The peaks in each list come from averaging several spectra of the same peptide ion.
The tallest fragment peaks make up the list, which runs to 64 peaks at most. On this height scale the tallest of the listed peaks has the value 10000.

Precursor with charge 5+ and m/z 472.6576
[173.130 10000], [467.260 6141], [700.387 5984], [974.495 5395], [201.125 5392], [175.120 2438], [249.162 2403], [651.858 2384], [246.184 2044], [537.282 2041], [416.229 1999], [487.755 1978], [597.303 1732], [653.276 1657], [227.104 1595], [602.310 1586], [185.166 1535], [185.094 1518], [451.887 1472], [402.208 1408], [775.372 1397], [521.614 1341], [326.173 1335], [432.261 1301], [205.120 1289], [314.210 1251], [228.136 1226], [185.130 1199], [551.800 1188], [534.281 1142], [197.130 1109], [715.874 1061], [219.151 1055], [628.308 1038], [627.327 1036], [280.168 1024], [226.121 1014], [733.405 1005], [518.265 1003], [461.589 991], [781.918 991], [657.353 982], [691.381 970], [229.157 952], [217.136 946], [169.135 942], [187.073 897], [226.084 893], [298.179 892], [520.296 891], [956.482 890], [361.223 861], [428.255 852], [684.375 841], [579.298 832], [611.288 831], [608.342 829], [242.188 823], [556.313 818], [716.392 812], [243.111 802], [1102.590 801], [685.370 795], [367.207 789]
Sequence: SLLNQQIYPSIKPGYHMNKK - confident, 99%
Matched intensity: 53%; Bonds covered: 13 of 19; Source protein: Uncharacterized protein YbdF (ybdF, P0AAT2); Protein's organism: Escherichia coli; Stretches of unproven order: S1-L2, P13-Y15, M17-K20
Peaks accounted for: 520.296 [y4], 657.353 [y5], 974.495 [y8], 487.755 [y8++], 1102.590 [y9], 551.800 [y9++], 608.342 [y10++], 651.858 [y11++], 700.387 [y12++], 467.260 [y12+++], 781.918 [y13++], 521.614 [y13+++], 201.125 [b2], 314.210 [b3], 428.255 [b4], 556.313 [b5], 684.375 [b6], 691.381 [y12-H2O++], 173.130 [a2], 185.094 [int(PS)], 228.136 [int(LN)], 242.188 [int(IK)], 243.111 [int(NQ)], 280.168 [int(PSI-H2O)], 298.179 [int(PSI)]

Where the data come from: Organism(s): Escherichia coli. Fragmentation type: HCD.